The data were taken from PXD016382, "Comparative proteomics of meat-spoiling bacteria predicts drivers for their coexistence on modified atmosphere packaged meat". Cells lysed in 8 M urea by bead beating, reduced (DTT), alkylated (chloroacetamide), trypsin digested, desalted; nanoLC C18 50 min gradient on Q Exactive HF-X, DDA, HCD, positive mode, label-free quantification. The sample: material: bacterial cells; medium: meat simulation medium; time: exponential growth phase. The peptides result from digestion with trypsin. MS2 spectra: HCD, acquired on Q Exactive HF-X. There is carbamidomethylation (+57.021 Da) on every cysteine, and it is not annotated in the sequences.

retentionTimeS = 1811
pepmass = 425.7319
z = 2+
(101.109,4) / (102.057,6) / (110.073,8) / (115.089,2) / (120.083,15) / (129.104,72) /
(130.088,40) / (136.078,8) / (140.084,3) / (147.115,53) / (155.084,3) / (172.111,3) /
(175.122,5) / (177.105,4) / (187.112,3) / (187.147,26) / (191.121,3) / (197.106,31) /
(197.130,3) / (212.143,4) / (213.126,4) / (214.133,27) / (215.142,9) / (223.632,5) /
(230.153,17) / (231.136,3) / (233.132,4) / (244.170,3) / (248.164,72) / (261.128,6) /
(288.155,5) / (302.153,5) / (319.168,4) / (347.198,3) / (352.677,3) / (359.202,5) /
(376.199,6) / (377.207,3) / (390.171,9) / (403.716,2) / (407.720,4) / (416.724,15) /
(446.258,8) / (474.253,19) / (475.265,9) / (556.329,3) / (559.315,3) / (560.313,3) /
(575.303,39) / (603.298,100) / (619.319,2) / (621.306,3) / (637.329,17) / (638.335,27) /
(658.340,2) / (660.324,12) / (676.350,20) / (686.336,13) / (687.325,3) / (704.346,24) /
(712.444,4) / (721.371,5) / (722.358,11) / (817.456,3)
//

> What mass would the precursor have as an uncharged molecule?
The value is 849.449 Da, the product of (m/z − 1.00728) and 2.

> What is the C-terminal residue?
Lysine [K].

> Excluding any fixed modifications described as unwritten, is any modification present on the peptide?
Negative.

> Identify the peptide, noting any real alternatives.
GRPYETK
Confidence: 90%

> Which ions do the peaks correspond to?
b5: 603.298
y2: 248.164
y1-H2O: 129.104
y1: 147.115
y1-NH3: 130.088
a5: 575.303
b2-NH3: 197.106
b2: 214.133
b6: 704.346
a6: 676.350
b4: 474.253
y2-H2O: 230.153
y5: 637.329
parent-H2O(2+): 416.724
b6-H2O: 686.336
int(PYE): 390.171
imm. Y: 136.078
a4: 446.258
imm. E: 102.057
int(PY): 261.128
b5(2+): 302.153
y3-H2O: 359.202
y5(2+): 319.168
imm. K: 101.109
int(PY-CO): 233.132
y3: 377.207
b6(2+): 352.677
b6-NH3: 687.325
y2-NH3: 231.136
y5-H2O: 619.319

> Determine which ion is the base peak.
That peak, m/z 603.298, is b5: the first 5 residues (GRPYE), charge 1+.

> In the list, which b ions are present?
b2, b4, b5 and b6.